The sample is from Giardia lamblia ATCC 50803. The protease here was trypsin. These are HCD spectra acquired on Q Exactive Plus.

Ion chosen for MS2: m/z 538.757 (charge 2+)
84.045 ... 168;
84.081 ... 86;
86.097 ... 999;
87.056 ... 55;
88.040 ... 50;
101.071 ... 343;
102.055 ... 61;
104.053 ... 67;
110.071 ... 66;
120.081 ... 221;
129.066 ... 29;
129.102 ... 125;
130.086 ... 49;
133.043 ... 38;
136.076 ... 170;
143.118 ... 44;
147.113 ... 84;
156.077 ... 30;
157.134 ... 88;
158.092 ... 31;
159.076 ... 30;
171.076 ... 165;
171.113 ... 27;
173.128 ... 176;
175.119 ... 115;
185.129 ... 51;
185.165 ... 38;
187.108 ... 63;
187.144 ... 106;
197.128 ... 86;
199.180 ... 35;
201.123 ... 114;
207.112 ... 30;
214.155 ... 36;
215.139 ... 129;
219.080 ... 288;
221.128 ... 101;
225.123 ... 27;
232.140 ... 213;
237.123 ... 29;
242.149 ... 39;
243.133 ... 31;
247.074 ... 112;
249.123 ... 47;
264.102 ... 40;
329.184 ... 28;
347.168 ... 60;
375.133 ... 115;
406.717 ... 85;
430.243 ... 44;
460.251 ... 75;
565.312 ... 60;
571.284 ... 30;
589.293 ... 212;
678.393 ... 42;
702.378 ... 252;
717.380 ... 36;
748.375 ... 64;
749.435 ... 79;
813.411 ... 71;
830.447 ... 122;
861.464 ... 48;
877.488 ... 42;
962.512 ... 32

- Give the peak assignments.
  {"Imm-E-H2O": 84.045, "Imm-L/I": 86.097, "a1": 88.040, "Imm-Q": 101.071, "Imm-E": 102.055, "Imm-M": 104.053, "y1-NH3": 158.092, "y1": 175.119, "internal QI-CO": 214.155, "internal IE-CO": 215.139, "a2": 219.080, "internal IE-H2O": 225.123, "y2": 232.140, "internal QI": 242.149, "internal IE": 243.133, "b2": 247.074, "y3": 347.168, "b3": 375.133, "y7-H2O++": 406.717, "y4": 460.251, "y5-H2O": 571.284, "y5": 589.293, "y6": 702.378, "y7-NH3": 813.411}

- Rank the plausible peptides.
  DMQIELDGR
Assignment confidence: very high

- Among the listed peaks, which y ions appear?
  y1, y2, y3, y4, y5 and y6.

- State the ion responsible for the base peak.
  The ion observed at m/z 86.097 is Imm-L/I. It represents the immonium ion of leucine or isoleucine.

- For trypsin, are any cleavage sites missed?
  No.

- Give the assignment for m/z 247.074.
  m/z 247.074 corresponds to b2, i.e. the first 2 residues (DM), charge 1+.